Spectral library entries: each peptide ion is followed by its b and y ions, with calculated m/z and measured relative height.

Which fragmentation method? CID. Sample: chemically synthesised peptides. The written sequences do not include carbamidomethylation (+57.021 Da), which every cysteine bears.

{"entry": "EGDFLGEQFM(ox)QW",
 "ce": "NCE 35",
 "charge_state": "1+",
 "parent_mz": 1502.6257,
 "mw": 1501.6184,
 "peaks": [[1298.536, 100, "b(11)"], [941.382, 59, "y(7)"], [1170.477, 41, "b(10)"], [1054.466, 37, "y(8)"], [1023.442, 31, "b(9)"], [1201.535, 30, "y(9)"], [755.318, 29, "y(5)"], [876.373, 24, "b(8)"], [627.260, 15, "y(4)"], [1316.562, 9, "y(10)"], [480.191, 6, "y(3)"], [748.315, 5, "b(7)"], [884.361, 5, "y(6)"], [1373.583, 3, "y(11)"], [562.251, 2, "b(5)"], [619.272, 2, "b(6)"], [449.167, 1, "b(4)"]]}

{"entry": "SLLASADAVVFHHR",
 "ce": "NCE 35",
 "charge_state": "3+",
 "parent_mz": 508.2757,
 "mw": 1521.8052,
 "peaks": [[661.852, 100, "y(12)++"], [605.310, 37, "y(11)++"], [201.123, 8, "b(2)"], [569.791, 8, "y(10)++"], [606.325, 5, "b(12)++"], [314.207, 4, "b(3)"], [526.275, 3, "y(9)++"], [385.245, 2, "b(4)"], [490.757, 1, "y(8)++"], [596.305, 1, "y(4)"], [472.277, 1, "b(5)"], [433.243, 1, "y(7)++"], [312.178, 1, "y(2)"], [543.314, 1, "b(6)"], [175.119, 1, "y(1)"], [695.374, 1, "y(5)"], [397.725, 1, "y(6)++"], [658.341, 1, "b(7)"], [449.237, 1, "y(3)"], [348.190, 1, "y(5)++"], [865.479, 1, "y(7)"], [298.656, 1, "y(4)++"], [828.446, 1, "b(9)"], [729.378, 1, "b(8)"], [794.442, 1, "y(6)"], [156.593, 1, "y(2)++"], [1051.543, 1, "y(9)"], [1074.583, 1, "b(11)"], [927.515, 1, "b(10)"]]}

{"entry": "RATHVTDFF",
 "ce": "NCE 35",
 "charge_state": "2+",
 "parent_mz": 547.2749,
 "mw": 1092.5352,
 "peaks": [[391.201, 100, "b(7)++"], [464.735, 69, "b(8)++"], [565.320, 32, "b(5)"], [781.395, 31, "b(7)"], [529.229, 28, "y(4)"], [313.155, 25, "y(2)"], [466.252, 15, "b(4)"], [666.368, 12, "b(6)"], [333.688, 6, "b(6)++"], [928.464, 5, "b(8)"], [383.182, 5, "y(6)++"], [283.164, 3, "b(5)++"], [329.193, 3, "b(3)"], [166.086, 3, "y(1)"], [428.182, 3, "y(3)"], [628.298, 3, "y(5)"], [765.357, 2, "y(6)"], [469.224, 1, "y(8)++"], [866.404, 1, "y(7)"], [233.630, 1, "b(4)++"], [228.146, 1, "b(2)"], [937.441, 1, "y(8)"]]}

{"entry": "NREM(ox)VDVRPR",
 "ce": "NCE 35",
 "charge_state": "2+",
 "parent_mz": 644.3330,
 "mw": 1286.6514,
 "peaks": [[527.341, 100, "y(4)"], [761.325, 96, "b(6)"], [371.222, 21, "y(6)++"], [509.261, 12, "y(8)++"], [557.277, 11, "b(9)++"], [587.311, 9, "y(9)++"], [272.172, 6, "y(2)"], [400.194, 6, "b(3)"], [1016.494, 4, "b(8)"], [1017.515, 4, "y(8)"], [888.472, 3, "y(7)"], [271.151, 3, "b(2)"], [428.273, 2, "y(3)"], [547.229, 2, "b(4)"], [860.393, 2, "b(7)"], [741.437, 2, "y(6)"], [381.166, 1, "b(6)++"], [444.740, 1, "y(7)++"], [1113.547, 1, "b(9)"], [508.751, 1, "b(8)++"], [323.652, 1, "b(5)++"], [1173.616, 1, "y(9)"]]}

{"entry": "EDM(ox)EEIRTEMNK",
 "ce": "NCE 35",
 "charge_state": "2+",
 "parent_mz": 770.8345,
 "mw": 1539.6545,
 "peaks": [[648.800, 100, "y(10)++"], [706.313, 33, "y(11)++"], [1149.473, 24, "b(9)"], [1149.557, 24, "y(9)"], [763.281, 23, "b(6)"], [891.472, 17, "y(7)"], [650.197, 16, "b(5)"], [1280.513, 14, "b(10)"], [1020.430, 12, "b(8)"], [1020.514, 12, "y(8)"], [778.388, 12, "y(6)"], [392.112, 12, "b(3)"], [392.196, 12, "y(3)"], [622.286, 10, "y(5)"], [1394.556, 10, "b(11)"], [697.782, 9, "b(11)++"], [919.383, 7, "b(7)"], [261.156, 6, "y(2)"], [510.719, 5, "b(8)++"], [510.761, 5, "y(8)++"], [521.155, 4, "b(4)"], [521.239, 4, "y(4)"], [640.760, 4, "b(10)++"], [575.240, 4, "b(9)++"], [575.282, 4, "y(9)++"], [1411.619, 1, "y(11)"], [446.239, 1, "y(7)++"], [460.195, 1, "b(7)++"], [1296.592, 1, "y(10)"]]}

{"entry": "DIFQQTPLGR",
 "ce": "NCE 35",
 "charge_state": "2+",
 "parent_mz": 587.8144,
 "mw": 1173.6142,
 "peaks": [[473.759, 100, "y(8)++"], [442.277, 70, "y(4)"], [543.325, 47, "y(5)"], [733.352, 42, "b(6)"], [671.383, 38, "y(6)"], [632.304, 21, "b(5)"], [799.442, 20, "y(7)"], [946.510, 13, "y(8)"], [504.245, 12, "b(4)"], [376.187, 11, "b(3)"], [232.140, 8, "y(2)"], [229.118, 8, "b(2)"], [943.488, 8, "b(8)"], [400.225, 5, "y(7)++"], [1000.510, 3, "b(9)"], [530.301, 2, "y(9)++"], [345.224, 1, "y(3)"], [175.119, 1, "y(1)"], [830.404, 1, "b(7)"], [336.195, 1, "y(6)++"], [272.166, 1, "y(5)++"]]}

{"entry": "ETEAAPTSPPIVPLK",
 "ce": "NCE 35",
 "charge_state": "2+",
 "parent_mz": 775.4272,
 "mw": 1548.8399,
 "peaks": [[1048.640, 100, "y(10)"], [1193.605, 18, "b(12)"], [502.214, 17, "b(5)"], [357.250, 15, "y(3)"], [763.508, 14, "y(7)"], [1119.677, 8, "y(11)"], [456.318, 5, "y(4)"], [524.824, 4, "y(10)++"], [850.540, 4, "y(8)"], [787.347, 3, "b(8)"], [1094.536, 3, "b(11)"], [1190.714, 2, "y(12)"], [431.177, 2, "b(4)"], [951.587, 2, "y(9)"], [560.342, 2, "y(11)++"], [660.382, 2, "y(13)++"], [700.315, 1, "b(7)"], [666.455, 1, "y(6)"], [360.140, 1, "b(3)"], [1403.742, 1, "b(14)"], [884.400, 1, "b(9)"], [599.267, 1, "b(6)"], [231.098, 1, "b(2)"], [260.197, 1, "y(2)"], [710.906, 1, "y(14)++"], [1319.757, 1, "y(13)"], [569.402, 1, "y(5)"], [981.452, 1, "b(10)"], [1290.658, 1, "b(13)"], [382.257, 1, "y(7)++"], [476.297, 1, "y(9)++"], [1420.805, 1, "y(14)"]]}

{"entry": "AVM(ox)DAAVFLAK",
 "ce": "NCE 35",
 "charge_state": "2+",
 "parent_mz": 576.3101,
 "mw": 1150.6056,
 "peaks": [[491.257, 100, "y(9)++"], [834.472, 33, "y(8)"], [981.507, 32, "y(9)"], [648.408, 24, "y(6)"], [478.302, 20, "y(4)"], [504.212, 14, "b(5)"], [674.318, 12, "b(7)"], [719.445, 10, "y(7)"], [318.148, 7, "b(3)"], [934.470, 6, "b(9)"], [331.234, 6, "y(3)"], [540.792, 5, "y(10)++"], [1005.507, 5, "b(10)"], [821.386, 5, "b(8)"], [433.175, 5, "b(4)"], [218.150, 4, "y(2)"], [360.226, 2, "y(7)++"], [171.113, 2, "b(2)"], [289.189, 1, "y(5)++"], [1080.576, 1, "y(10)"], [577.371, 1, "y(5)"]]}

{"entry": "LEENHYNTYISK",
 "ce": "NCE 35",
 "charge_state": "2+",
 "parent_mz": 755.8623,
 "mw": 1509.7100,
 "peaks": [[1277.580, 100, "b(10)"], [888.446, 94, "y(7)"], [634.799, 79, "y(10)++"], [1025.505, 57, "y(8)"], [725.383, 55, "y(6)"], [1164.496, 51, "b(9)"], [623.278, 38, "b(5)"], [570.278, 37, "y(9)++"], [786.342, 31, "b(6)"], [699.320, 29, "y(11)++"], [1139.548, 27, "y(9)"], [234.145, 26, "y(2)"], [1001.432, 23, "b(8)"], [510.292, 21, "y(4)"], [1268.591, 20, "y(10)"], [347.229, 19, "y(3)"], [900.385, 19, "b(7)"], [611.340, 18, "y(5)"], [1364.612, 15, "b(11)"], [243.134, 9, "b(2)"], [682.810, 9, "b(11)++"], [513.256, 9, "y(8)++"], [486.219, 6, "b(4)"], [582.751, 6, "b(9)++"], [372.177, 5, "b(3)"], [639.293, 3, "b(10)++"], [363.195, 3, "y(6)++"], [1397.633, 1, "y(11)"], [501.220, 1, "b(8)++"]]}

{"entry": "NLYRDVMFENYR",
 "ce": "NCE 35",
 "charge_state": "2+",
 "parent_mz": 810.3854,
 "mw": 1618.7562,
 "peaks": [[958.445, 100, "y(7)"], [662.326, 80, "b(5)"], [1168.546, 79, "b(9)"], [1073.472, 69, "y(8)"], [452.225, 59, "y(3)"], [859.377, 53, "y(6)"], [728.336, 39, "y(5)"], [892.435, 36, "b(7)"], [1039.503, 35, "b(8)"], [1282.589, 25, "b(10)"], [547.299, 22, "b(4)"], [1445.652, 22, "b(11)"], [696.822, 20, "y(10)++"], [761.394, 19, "b(6)"], [581.268, 17, "y(4)"], [753.364, 12, "y(11)++"], [391.198, 12, "b(3)"], [615.290, 10, "y(9)++"], [338.182, 9, "y(2)"], [723.330, 7, "b(11)++"], [584.776, 4, "b(9)++"], [446.721, 2, "b(7)++"], [537.240, 2, "y(8)++"], [520.255, 2, "b(8)++"], [641.798, 2, "b(10)++"], [1229.573, 1, "y(9)"], [1392.636, 1, "y(10)"], [381.201, 1, "b(6)++"], [430.192, 1, "y(6)++"], [228.134, 1, "b(2)"]]}

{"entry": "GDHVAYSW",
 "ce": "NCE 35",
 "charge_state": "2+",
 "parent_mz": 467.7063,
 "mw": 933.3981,
 "peaks": [[730.315, 100, "b(7)"], [643.283, 72, "b(6)"], [292.129, 64, "y(2)"], [205.095, 56, "b(4)++"], [205.097, 56, "y(1)"], [480.220, 19, "b(5)"], [455.193, 13, "y(3)"], [409.183, 7, "b(4)"], [625.298, 4, "y(5)"], [310.115, 4, "b(3)"], [526.230, 3, "y(4)"], [365.661, 2, "b(7)++"], [439.196, 1, "y(7)++"], [322.145, 1, "b(6)++"], [762.357, 1, "y(6)"], [173.056, 1, "b(2)"]]}